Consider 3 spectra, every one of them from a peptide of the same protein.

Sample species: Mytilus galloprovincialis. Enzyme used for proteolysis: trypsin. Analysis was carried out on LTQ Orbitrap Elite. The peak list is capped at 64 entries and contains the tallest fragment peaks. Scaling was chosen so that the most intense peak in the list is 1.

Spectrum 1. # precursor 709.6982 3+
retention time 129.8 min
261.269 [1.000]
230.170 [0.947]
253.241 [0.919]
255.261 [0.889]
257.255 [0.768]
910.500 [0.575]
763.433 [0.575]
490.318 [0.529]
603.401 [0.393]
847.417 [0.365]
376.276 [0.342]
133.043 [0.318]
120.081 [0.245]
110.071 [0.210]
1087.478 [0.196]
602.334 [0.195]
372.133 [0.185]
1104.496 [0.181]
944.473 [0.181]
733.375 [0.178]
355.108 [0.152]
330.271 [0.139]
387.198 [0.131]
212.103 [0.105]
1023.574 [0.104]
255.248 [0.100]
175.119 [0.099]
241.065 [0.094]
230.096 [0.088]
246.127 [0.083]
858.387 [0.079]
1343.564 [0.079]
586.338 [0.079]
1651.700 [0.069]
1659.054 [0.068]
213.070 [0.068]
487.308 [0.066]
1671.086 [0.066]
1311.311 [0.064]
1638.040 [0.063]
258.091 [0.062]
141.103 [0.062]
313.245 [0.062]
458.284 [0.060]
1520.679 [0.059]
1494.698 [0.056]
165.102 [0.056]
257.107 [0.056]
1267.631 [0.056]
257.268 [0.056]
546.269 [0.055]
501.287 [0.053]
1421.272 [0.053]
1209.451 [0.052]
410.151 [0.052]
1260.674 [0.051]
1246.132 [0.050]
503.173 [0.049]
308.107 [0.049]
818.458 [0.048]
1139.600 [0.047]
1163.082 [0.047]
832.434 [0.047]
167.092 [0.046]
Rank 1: C[Carbamidomethyl]PNMK[TMT6plex]EDIFC[Carbamidomethyl]LNK[TMT6plex] (prob. 0.99)
What each peak is:
whole tag	230.170
y5	910.500
y4	763.433
y2	490.318
y3	603.401
y1	376.276
a1	133.043
immonium F	120.081
b7-NH3	1087.478
K[TMT6plex]ED internal	602.334
b3	372.133
b7	1104.496
PNMK[TMT6plex]ED internal	944.473
MK[TMT6plex]ED internal	733.375
b3-NH3	355.108
a2	230.096
b2	258.091
b4	503.173

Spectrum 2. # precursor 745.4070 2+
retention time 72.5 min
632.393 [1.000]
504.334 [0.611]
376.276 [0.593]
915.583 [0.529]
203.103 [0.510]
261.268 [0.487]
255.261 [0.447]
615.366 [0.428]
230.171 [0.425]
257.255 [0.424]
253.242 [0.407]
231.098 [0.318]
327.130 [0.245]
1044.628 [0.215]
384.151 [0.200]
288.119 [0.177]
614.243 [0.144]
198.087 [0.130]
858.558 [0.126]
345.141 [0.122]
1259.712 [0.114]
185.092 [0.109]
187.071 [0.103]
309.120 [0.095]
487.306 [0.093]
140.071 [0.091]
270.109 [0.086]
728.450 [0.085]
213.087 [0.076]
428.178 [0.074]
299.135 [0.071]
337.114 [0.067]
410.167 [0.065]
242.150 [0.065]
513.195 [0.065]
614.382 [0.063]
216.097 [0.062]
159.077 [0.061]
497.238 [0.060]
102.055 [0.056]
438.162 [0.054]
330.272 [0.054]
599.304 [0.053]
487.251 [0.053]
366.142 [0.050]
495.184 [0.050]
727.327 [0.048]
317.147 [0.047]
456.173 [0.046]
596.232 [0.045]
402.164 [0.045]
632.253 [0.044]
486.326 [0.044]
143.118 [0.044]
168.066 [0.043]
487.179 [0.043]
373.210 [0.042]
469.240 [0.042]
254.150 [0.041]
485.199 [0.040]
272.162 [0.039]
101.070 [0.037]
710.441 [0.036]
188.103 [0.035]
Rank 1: TEGGTEGIIQQK[TMT6plex] (prob. 0.99)
What each peak is:
y3	632.393
y2	504.334
y1	376.276
y6	915.583
a2	203.103
y3-NH3	615.366
whole tag	230.171
b2	231.098
b4-H2O	327.130
y7	1044.628
b3	288.119
b7-H2O	614.243
GGT-H2O internal	198.087
y5	858.558
b4	345.141
y10	1259.712
EG internal	187.071
y2-NH3	487.306
b3-H2O	270.109
y4-NH3	728.450
b2-H2O	213.087
b5-H2O	428.178
IQ internal	242.150
y3-H2O	614.382
GGT internal	216.097
GT internal	159.077
immonium E	102.055
b8-H2O	727.327
a4	317.147
b7	632.253
y2-H2O	486.326
immonium Q	101.070

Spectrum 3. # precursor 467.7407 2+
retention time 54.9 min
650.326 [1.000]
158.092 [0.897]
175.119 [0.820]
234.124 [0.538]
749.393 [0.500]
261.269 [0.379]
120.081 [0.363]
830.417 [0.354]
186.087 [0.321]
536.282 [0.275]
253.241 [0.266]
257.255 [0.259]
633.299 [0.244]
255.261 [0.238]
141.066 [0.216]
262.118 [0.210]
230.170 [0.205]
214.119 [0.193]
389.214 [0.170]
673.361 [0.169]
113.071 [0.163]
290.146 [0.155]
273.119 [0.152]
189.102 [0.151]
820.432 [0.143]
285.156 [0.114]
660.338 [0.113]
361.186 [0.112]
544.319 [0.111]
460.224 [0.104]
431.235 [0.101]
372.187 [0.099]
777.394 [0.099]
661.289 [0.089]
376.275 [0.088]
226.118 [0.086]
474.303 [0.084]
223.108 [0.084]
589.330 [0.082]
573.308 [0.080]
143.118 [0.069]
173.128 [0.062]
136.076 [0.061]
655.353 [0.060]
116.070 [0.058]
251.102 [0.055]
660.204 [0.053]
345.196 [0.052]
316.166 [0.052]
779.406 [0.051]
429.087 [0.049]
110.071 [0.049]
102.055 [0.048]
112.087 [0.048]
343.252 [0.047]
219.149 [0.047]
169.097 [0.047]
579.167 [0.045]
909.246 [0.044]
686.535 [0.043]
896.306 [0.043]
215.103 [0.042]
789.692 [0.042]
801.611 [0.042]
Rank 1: NAVNFVDR (prob. 0.99)
What each peak is:
y5	650.326
a2	158.092
y1	175.119
NF-CO internal	234.124
y6	749.393
immonium F	120.081
b2	186.087
y4	536.282
y5-NH3	633.299
NF internal	262.118
VN internal	214.119
y3	389.214
y2	290.146
y2-NH3	273.119
y7	820.432
b3	285.156
VNF internal	361.186
y3-NH3	372.187
immonium R-NH3	112.087
VD internal	215.103

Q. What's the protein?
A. SCO-spondin (MGAL_10B040589, A0A8B6DPQ0).